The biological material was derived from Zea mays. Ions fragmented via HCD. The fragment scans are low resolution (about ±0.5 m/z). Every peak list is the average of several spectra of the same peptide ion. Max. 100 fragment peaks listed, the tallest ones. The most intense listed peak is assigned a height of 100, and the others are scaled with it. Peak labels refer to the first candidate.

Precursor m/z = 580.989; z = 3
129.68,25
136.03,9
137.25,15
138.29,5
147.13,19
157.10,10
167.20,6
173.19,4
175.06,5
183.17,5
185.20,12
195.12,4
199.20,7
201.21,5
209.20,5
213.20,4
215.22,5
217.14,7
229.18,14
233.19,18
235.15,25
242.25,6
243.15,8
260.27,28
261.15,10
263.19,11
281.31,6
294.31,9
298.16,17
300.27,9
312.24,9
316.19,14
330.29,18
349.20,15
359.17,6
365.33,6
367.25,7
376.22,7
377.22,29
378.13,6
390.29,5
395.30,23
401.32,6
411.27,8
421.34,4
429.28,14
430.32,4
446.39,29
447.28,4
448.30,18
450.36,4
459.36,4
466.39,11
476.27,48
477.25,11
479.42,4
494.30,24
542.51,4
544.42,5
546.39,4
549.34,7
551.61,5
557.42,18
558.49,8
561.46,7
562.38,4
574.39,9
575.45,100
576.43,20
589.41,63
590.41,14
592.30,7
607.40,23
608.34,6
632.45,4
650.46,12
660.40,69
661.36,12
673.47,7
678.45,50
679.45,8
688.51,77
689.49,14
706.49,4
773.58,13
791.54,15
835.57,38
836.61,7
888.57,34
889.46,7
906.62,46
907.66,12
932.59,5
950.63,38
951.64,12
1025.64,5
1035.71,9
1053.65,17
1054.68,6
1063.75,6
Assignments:
147.13 y1+
260.27 y2+
446.39 y4+
575.45 y5+
688.51 y6+
835.57 y7+
950.63 y8+
1063.75 y9+
201.21 b2+
395.30 b4+
494.30 b5+
607.40 b6+
678.45 b7+
791.54 b8+
906.62 b9+
1053.65 b10+
242.25 y2-H2O+
557.42 y5-H2O+
932.59 y8-H2O+
183.17 b2-H2O+
377.22 b4-H2O+
589.41 b6-H2O+
660.40 b7-H2O+
888.57 b9-H2O+
173.19 a2+
367.25 a4+
650.46 a7+
378.13 b4-H2O+ iso1
447.28 y4+ iso1
558.49 y5-H2O+ iso1
576.43 y5+ iso1
590.41 b6-H2O+ iso1
608.34 b6+ iso1
661.36 b7-H2O+ iso1
679.45 b7+ iso1
689.49 y6+ iso1
836.61 y7+ iso1
889.46 b9-H2O+ iso1
907.66 b9+ iso1
951.64 y8+ iso1
1054.68 b10+ iso1
Top candidate: EAGHVLALDFIESVIK
Confidence: very high, 99%
PTMs: none | Chemical formula: C80H129N19O24 | Calculated mass: 1739.9458 Da | Bond coverage: 12 of 15 | Residues whose order the peaks leave open: E1-A2, G3-H4, S13-V14